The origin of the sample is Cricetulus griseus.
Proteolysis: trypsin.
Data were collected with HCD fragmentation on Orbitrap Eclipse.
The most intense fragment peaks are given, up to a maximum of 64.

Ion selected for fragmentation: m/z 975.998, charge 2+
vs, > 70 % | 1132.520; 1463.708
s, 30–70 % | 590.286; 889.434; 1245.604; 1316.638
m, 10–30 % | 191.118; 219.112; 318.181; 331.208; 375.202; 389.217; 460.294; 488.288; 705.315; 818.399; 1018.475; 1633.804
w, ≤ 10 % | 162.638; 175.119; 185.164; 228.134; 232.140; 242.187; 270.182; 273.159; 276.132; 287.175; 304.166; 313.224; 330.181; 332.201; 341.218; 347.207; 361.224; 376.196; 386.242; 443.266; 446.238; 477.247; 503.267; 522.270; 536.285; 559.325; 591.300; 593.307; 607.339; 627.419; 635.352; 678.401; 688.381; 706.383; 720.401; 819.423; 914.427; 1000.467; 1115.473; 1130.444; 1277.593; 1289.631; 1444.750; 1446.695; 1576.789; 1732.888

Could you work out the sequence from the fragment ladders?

The precursor ion (m/z 975.998, charge 2+) has a neutral mass of 1949.981 Da.

Take water plus a proton (19.018) as the start and read the y series from the C-terminus:
y1 175.119: +156.101 = R
y2 232.140: +57.021 = G
y3 331.208: +99.068 = V
y4 446.238: +115.030 = D
y6 590.286: +144.048 = maybe G + S; order not shown
y7 705.315: +115.029 = D
y8 818.399: +113.084 = L/I
y9 889.434: +71.035 = A
y10 1018.475: +129.041 = E
y11 1132.520: +114.045 = N
y12 1245.604: +113.084 = L/I
y13 1316.638: +71.034 = A
y14 1463.708: +147.070 = F
y15 1576.789: +113.081 = L/I
y16 1633.804: +57.015 = G
y17 1732.888: +99.084 = V
Gap from the last y ion to MH+: 218.10 = maybe A + F; order not shown

b-ion series, N-terminus onward, starting at 1.007 (a proton):
b2 219.112: +218.105 = maybe A + F; order not shown
b3 318.181: +99.069 = V
b4 375.202: +57.021 = G
b5 488.288: +113.086 = L/I
b6 635.352: +147.064 = F
b7 706.383: +71.031 = A

Putting the steps together: <gap 218.105>VGLFALNEALD<gap 144.048>DVGR. This is not a full sequence. Each L may be isoleucine.

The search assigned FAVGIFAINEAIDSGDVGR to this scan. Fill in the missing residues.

FA accounts for the 218.105 gap (calc. 218.106).
SG accounts for the 144.048 gap (calc. 144.053).
The whole peptide comes to 1949.985 Da, against 1949.981 measured.

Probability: 99%
Fragment matches: 175.119 y1; 191.118 a2; 219.112 b2; 228.134 IN internal; 232.140 y2; 270.182 VGI internal; 318.181 b3; 331.208 y3; 341.218 AVGI internal; 347.207 a4; 375.202 b4; 389.217 GIFA internal; 446.238 y4; 460.294 a5; 488.288 b5; 590.286 y6; 635.352 b6; 678.401 a7; 688.381 b7-H2O; 705.315 y7; 706.383 b7; 818.399 y8; 889.434 y9; 1000.467 y10-H2O; 1018.475 y10; 1132.520 y11; 1245.604 y12; 1316.638 y13; 1446.695 y14-NH3; 1463.708 y14; 1576.789 y15; 1633.804 y16; 1732.888 y17